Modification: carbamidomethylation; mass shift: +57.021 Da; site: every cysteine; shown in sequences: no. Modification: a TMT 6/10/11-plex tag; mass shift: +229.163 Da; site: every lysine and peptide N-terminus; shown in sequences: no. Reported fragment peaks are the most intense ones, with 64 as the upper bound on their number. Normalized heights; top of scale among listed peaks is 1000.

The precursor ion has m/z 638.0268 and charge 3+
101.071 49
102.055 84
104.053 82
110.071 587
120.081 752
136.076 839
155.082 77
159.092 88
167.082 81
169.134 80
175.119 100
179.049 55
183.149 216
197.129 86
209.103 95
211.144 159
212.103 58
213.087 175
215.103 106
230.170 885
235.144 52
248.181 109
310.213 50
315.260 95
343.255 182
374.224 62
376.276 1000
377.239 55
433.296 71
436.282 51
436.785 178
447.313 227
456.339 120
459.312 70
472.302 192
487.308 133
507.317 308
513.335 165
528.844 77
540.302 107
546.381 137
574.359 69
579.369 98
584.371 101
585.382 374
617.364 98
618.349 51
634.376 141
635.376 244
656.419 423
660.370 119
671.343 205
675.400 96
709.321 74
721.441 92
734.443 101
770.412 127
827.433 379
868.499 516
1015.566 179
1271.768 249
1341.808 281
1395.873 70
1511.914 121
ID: ILEAPDFYVQMK (confidence 0.99)
Chemical formula: C84[13C]8H144N16[15N]2O23S | Protein match: Ankyrin repeat domain-containing protein 13A (ANKRD13A, Q8IZ07) | Taxon: Homo sapiens | Order not fixed by the main ion series: P5-D6
Fragment assignments:
101.071 49 = immonium Q
102.055 84 = immonium E
104.053 82 = immonium M
110.071 587 = ?
120.081 752 = immonium F
136.076 839 = immonium Y
155.082 77 = ?
159.092 88 = ?
167.082 81 = ?
169.134 80 = ?
175.119 100 = ?
179.049 55 = ?
183.149 216 = ?
197.129 86 = ?
209.103 95 = ?
211.144 159 = ?
212.103 58 = ?
213.087 175 = internal PD
215.103 106 = ?
230.170 885 = whole tag
235.144 52 = ?
248.181 109 = ?
310.213 50 = ?
315.260 95 = a1
343.255 182 = b1
374.224 62 = ?
376.276 1000 = y1
377.239 55 = ?
433.296 71 = ?
436.282 51 = ?
436.785 178 = ?
447.313 227 = ?
456.339 120 = b2
459.312 70 = ?
472.302 192 = ?
487.308 133 = ?
507.317 308 = y2
513.335 165 = ?
528.844 77 = ?
540.302 107 = ?
546.381 137 = ?
574.359 69 = ?
579.369 98 = ?
584.371 101 = ?
585.382 374 = b3
617.364 98 = y3-H2O
618.349 51 = y3-NH3
634.376 141 = ?
635.376 244 = y3
656.419 423 = b4
660.370 119 = ?
671.343 205 = ?
675.400 96 = ?
709.321 74 = ?
721.441 92 = ?
734.443 101 = y4
770.412 127 = ?
827.433 379 = ?
868.499 516 = b6
1015.566 179 = b7
1271.768 249 = ?
1341.808 281 = ?
1395.873 70 = ?
1511.914 121 = ?

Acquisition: Taxonomy: Homo sapiens. The sample: material: esophageal biopsy; multiplexed: Barrett's esophagus, paired adjacent normal and non-Barrett's control biopsies. Enzymatic digestion was performed using trypsin. What were the spectra measured on? Q Exactive HF-X. The peak lists were processed by MaxQuant, which moves fragments of known charge to their 1+ m/z.